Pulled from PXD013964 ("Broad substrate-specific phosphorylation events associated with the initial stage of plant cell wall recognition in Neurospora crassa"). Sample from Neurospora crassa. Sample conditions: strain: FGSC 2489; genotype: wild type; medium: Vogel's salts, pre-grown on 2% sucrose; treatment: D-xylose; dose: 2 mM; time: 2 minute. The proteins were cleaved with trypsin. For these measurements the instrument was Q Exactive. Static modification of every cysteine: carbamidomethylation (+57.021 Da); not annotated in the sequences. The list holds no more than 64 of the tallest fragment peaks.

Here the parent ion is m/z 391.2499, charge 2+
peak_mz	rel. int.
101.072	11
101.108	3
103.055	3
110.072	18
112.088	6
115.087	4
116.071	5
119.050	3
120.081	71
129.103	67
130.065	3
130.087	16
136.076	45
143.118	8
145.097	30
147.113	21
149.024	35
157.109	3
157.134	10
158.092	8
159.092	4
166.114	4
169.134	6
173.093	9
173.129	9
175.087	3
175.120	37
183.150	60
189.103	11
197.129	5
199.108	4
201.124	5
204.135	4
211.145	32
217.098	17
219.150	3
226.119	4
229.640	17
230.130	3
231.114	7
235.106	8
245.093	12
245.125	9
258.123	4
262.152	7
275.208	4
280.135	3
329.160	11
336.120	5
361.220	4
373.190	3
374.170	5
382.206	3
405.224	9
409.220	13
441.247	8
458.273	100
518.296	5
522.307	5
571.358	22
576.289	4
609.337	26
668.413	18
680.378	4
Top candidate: LPLPVSR (confidence 99%)
Modified residues: none
Calculated mass: 780.4858 Da
Intensity explained: 36%
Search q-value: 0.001
From protein: CENP-C homolog (cen-c, Q7RV28)
Protein positions: 106-112
Organism: Neurospora crassa
Measured neutral mass: 780.485 Da
Order not fixed by the main ion series: none
Fragment annotation:
ion	m/z
y(1)	175.120
y(2)	262.152
y(3)	361.220
y(4)	458.273
y(4)^2+	229.640
y(5)	571.358
y(6)	668.413
b(2)	211.145
y(1)-18	157.109
y(1)-17	158.092
y(2)-17	245.125
y(4)-17	441.247
a(2)	183.150
immonium R-17	112.088